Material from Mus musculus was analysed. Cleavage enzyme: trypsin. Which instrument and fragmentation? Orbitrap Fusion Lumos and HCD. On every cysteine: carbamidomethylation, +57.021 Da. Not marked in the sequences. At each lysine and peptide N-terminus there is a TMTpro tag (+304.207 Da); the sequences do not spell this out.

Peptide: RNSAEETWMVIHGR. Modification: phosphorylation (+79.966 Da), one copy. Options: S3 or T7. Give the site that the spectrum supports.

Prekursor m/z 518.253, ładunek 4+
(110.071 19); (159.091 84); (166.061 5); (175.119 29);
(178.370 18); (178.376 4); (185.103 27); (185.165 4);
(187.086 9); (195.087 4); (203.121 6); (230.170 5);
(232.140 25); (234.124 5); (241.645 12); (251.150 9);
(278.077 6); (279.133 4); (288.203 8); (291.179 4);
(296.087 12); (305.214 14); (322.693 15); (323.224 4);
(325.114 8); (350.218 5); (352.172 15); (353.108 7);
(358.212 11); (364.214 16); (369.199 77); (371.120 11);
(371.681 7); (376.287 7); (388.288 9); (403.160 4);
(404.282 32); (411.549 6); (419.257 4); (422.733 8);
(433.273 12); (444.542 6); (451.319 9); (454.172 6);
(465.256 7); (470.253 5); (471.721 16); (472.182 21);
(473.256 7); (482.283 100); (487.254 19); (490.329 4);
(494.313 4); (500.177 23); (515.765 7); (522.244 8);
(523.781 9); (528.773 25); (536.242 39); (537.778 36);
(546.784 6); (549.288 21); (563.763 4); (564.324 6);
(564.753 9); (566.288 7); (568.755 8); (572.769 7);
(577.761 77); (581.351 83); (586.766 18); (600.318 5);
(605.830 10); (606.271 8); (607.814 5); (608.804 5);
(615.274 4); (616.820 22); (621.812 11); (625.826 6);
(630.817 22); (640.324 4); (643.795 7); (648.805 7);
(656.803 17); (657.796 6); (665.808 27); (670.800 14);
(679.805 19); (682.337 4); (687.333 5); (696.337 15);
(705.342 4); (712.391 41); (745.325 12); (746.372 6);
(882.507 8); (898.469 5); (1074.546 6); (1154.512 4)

Judged by b3^2 at 371.681, b5^2 at 471.721 and b6^2 at 536.242, the fit is to S3 and not to T7. The site turns out to be S3: RNS[Phospho]AEETWMVIHGR.

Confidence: 99%
Peak identities:
| m/z | ion |
|---|---|
| 175.119 | y1 |
| 232.140 | y2 |
| 369.199 | y3 |
| 185.103 | y3^2 |
| 482.283 | y4 |
| 241.645 | y4^2 |
| 581.351 | y5 |
| 291.179 | y5^2 |
| 712.391 | y6 |
| 898.469 | y7 |
| 371.681 | b3^2 |
| 471.721 | b5^2 |
| 536.242 | b6^2 |
| 586.766 | b7^2 |
| 679.805 | b8^2 |
| 745.325 | b9^2 |
| 352.172 | y3-NH3 |
| 465.256 | y4-NH3 |
| 564.324 | y5-NH3 |
| 322.693 | b3-H3PO4^2 |
| 358.212 | b4-H3PO4^2 |
| 422.733 | b5-H3PO4^2 |
| 487.254 | b6-H3PO4^2 |
| 1074.546 | b7-H3PO4 |
| 1154.512 | b7-H2O |
| 537.778 | b7-H3PO4^2 |
| 577.761 | b7-H2O^2 |
| 630.817 | b8-H3PO4^2 |
| 670.800 | b8-H2O^2 |
| 696.337 | b9-H3PO4^2 |
| 195.087 | internal HG |
| 251.150 | internal IH |
| 350.218 | internal VIH |
| 110.071 | immonium H |
| 159.091 | immonium W |
| 305.214 | whole tag |